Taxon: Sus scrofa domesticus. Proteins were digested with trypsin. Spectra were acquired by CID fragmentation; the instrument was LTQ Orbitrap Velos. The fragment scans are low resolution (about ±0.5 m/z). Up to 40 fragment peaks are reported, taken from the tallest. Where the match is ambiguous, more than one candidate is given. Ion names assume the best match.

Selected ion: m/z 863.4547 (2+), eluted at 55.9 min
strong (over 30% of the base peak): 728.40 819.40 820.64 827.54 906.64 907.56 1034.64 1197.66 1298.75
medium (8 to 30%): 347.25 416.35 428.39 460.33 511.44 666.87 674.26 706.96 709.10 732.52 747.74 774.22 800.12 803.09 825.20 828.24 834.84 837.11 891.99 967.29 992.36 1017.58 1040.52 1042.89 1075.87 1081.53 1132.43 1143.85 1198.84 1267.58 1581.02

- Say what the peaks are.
  347.25 is y3+; 428.39 is b5+; 460.33 is y4+; 511.44 is b6-H2O+; 732.52 is y7+; 819.40 is y8+; 906.64 is y9+; 1017.58 is y10-NH3+; 1034.64 is y10+; 1081.53 is b11+; 1197.66 is y11+; 1198.84 is y11+ M+1; 1298.75 is y12+

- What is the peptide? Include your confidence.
  SGIGLTYQSSSNALSIK
Probability correct: 0.99

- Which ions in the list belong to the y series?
  y3, y4, y7, y8, y9, y10, y11 and y12.

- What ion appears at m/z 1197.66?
  The ion at m/z 1197.66 is y11+, corresponding to the last 11 residues (YQSSSNALSIK), charge 1+.